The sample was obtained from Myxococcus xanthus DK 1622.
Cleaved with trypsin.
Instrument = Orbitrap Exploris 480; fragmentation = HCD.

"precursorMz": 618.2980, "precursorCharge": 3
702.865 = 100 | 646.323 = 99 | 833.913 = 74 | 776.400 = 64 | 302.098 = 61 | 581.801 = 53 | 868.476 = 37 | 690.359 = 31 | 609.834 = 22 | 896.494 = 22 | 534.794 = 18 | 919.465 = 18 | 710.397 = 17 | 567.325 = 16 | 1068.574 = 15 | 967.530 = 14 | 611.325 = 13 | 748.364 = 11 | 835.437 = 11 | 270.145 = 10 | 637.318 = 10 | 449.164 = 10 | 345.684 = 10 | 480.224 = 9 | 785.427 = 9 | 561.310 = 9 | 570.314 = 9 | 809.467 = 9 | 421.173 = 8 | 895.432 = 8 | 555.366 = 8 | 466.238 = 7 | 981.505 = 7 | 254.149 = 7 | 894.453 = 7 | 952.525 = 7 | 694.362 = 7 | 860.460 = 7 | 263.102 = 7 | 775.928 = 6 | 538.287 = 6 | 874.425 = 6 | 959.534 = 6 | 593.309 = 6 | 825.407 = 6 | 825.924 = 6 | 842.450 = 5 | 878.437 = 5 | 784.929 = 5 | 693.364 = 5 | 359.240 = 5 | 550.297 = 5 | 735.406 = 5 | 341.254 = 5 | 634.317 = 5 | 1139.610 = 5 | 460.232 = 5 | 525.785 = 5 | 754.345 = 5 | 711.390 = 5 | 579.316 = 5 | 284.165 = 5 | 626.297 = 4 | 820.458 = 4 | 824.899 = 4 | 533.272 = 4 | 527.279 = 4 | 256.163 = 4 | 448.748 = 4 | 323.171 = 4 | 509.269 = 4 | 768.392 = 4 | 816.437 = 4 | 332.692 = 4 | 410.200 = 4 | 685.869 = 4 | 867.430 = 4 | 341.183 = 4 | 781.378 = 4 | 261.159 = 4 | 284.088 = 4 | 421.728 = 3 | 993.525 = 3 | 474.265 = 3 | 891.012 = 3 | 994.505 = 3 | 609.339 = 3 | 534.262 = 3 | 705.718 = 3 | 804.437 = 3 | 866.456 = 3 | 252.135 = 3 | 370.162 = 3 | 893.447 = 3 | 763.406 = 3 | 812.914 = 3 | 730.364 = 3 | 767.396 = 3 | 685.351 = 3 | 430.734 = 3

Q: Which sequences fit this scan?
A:
* DADFLESRPENLGYAR [high, 99%]

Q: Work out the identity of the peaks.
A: int FL 261.159, int DF 263.102, b3-18 284.088, b3 302.098, a4 421.173, b4 449.164, y8^2+ 460.232, y4 466.238, y9^2+ 538.287, y5 579.316, y10^2+ 581.801, y11-18^2+ 637.318, y11^2+ 646.323, y6 693.364, y12-17^2+ 694.362, y12^2+ 702.865, y13-18^2+ 767.396, y13^2+ 776.400, y14-18^2+ 824.899, y14-17^2+ 825.407, y14^2+ 833.913, y8 919.465